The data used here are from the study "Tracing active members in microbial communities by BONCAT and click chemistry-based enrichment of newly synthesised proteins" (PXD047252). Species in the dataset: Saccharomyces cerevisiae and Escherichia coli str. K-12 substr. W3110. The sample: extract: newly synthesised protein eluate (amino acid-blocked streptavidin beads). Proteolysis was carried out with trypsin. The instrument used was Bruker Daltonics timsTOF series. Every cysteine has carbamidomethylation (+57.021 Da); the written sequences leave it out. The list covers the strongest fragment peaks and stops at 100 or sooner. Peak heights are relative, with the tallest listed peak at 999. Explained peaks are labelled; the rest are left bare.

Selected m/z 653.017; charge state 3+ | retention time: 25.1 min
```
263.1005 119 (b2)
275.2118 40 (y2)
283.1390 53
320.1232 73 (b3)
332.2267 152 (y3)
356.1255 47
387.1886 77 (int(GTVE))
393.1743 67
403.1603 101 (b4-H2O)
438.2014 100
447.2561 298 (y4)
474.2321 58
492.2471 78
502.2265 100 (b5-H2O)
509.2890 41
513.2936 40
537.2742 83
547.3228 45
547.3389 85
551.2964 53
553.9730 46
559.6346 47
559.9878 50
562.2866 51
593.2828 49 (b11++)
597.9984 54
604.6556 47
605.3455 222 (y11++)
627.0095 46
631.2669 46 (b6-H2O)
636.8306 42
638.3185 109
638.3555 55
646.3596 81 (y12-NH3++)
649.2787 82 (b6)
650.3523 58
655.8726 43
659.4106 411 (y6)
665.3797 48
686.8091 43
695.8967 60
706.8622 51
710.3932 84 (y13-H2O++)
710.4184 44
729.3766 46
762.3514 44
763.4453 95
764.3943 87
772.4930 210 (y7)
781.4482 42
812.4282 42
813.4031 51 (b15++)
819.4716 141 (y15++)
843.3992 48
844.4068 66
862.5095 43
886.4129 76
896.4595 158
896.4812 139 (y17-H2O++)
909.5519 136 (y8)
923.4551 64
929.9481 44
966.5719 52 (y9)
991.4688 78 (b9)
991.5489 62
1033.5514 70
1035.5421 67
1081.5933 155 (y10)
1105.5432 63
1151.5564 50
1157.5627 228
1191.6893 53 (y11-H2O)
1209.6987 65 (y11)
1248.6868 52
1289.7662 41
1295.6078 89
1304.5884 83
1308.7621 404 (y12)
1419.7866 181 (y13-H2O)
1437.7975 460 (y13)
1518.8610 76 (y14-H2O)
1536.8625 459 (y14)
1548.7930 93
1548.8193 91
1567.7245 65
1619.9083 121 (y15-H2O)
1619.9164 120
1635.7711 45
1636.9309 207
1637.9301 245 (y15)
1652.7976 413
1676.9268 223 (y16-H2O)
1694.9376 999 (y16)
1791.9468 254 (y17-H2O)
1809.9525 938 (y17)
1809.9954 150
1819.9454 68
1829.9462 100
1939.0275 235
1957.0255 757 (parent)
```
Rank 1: FDGTVEVKDGHLIVN[+0.9840]GKK, 99%
Modified residues: deamidation on N15 | Molecular formula: C87H141N23O28 | Calculated mass: 1956.0316 Da | Matched intensity: 62% | Protein match: Glyceraldehyde-3-phosphate dehydrogenase A (gapA, P0A9B4) | Stretches of unproven order: I13-V14